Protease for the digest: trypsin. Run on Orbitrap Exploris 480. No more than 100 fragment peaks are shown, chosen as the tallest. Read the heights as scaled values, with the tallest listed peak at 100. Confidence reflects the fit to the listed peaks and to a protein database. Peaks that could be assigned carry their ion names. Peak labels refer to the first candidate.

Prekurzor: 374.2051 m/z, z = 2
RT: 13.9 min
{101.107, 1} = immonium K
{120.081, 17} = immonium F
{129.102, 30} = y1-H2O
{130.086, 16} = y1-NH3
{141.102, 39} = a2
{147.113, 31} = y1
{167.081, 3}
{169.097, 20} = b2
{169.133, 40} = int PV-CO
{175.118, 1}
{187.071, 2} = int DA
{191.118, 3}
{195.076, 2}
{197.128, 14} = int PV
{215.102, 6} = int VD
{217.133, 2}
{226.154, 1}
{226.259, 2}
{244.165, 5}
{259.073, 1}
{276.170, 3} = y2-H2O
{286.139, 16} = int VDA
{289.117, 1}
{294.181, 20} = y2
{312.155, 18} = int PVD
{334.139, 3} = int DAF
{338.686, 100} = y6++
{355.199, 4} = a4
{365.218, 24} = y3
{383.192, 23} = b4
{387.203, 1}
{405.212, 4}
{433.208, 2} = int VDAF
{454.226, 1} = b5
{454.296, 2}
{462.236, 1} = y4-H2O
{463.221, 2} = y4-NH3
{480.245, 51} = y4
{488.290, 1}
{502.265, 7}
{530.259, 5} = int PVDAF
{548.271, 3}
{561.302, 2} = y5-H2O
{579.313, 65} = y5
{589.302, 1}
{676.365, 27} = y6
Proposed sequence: APVDAFK
Assignment confidence: 0.99
Modified residues: none
Monoisotopic mass: 746.3963 Da
Mass error: -0.9 ppm
Matched intensity: 94%
Cleavages seen: 6 of 6
Observed mass: 746.396 Da
Order not shown by the fragments: none